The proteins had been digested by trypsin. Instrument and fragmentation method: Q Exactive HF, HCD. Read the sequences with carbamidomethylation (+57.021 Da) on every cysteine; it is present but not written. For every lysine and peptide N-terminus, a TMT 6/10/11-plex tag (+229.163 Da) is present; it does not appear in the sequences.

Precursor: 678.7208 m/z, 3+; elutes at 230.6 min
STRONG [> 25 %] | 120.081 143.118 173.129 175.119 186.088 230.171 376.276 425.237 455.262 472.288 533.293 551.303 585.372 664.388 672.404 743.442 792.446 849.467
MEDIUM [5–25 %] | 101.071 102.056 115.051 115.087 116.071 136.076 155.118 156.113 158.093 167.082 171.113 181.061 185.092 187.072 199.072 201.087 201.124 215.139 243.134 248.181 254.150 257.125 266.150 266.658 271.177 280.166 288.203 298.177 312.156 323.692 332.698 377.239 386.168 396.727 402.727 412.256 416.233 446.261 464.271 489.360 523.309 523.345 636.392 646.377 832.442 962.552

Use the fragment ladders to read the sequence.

The neutral mass calculated from the precursor m/z 678.7208 and charge 3+ is 2033.141 Da.

For the y series, read from the C-terminus and start from water plus a proton (19.018):
y1 175.119: +156.101 = R
y2 288.203: +113.084 = L/I
y4 472.288: +184.085 = tentatively P + S, order unknown
y5 585.372: +113.084 = L/I
y6 672.404: +87.032 = S
y7 743.442: +71.038 = A
From the final y ion to the full peptide (MH+): 1290.71 = residues not identified by this step

b fragments, read from the N-terminus, starting with one proton (1.007):
b1 377.239: +376.232 = F with the terminal +229.16
b2 464.271: +87.032 = S
b3 551.303: +87.032 = S
b4 664.388: +113.085 = L/I
b5 792.446: +128.058 = Q
b6 849.467: +57.021 = G
b7 962.552: +113.085 = L/I

Joining the ladders at b 962.552 and y 743.442: 329.16 = residues not identified by this step

The steps fix FSSLQGL[329.16 Da]ASL[184.085 Da]LR, where a mass stands for residues that they leave open. L stands for leucine or isoleucine, which have the same mass.

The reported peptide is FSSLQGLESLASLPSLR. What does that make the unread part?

ESL weighs 329.159, for the gap of 329.16.
PS weighs 184.085, for the gap of 184.085.
Peptide mass: 2033.136 Da (calculated).

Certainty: firm
Identified fragments: Q immonium = 101.071, E immonium = 102.056, F immonium = 120.081, internal GL-CO = 143.118, y1-NH3 = 158.093, internal PS-H2O = 167.082, internal GL = 171.113, internal SL-CO = 173.129, y1 = 175.119, internal PS = 185.092, internal QG = 186.088, internal SL = 201.124, internal LE-CO = 215.139, tag ion = 230.171, internal LE = 243.134, y2-NH3 = 271.177, internal SLP-H2O = 280.166, y2 = 288.203, internal SLP = 298.177, b1 = 377.239, internal LQGL = 412.256, b2-H2O = 446.261, y4-NH3 = 455.262, b2 = 464.271, y4 = 472.288, a3 = 523.309, b3-H2O = 533.293, b3 = 551.303, y5 = 585.372, a4 = 636.392, b4-H2O = 646.377, b4 = 664.388, y6 = 672.404, y7 = 743.442, b5 = 792.446, b6-NH3 = 832.442, b6 = 849.467, b7 = 962.552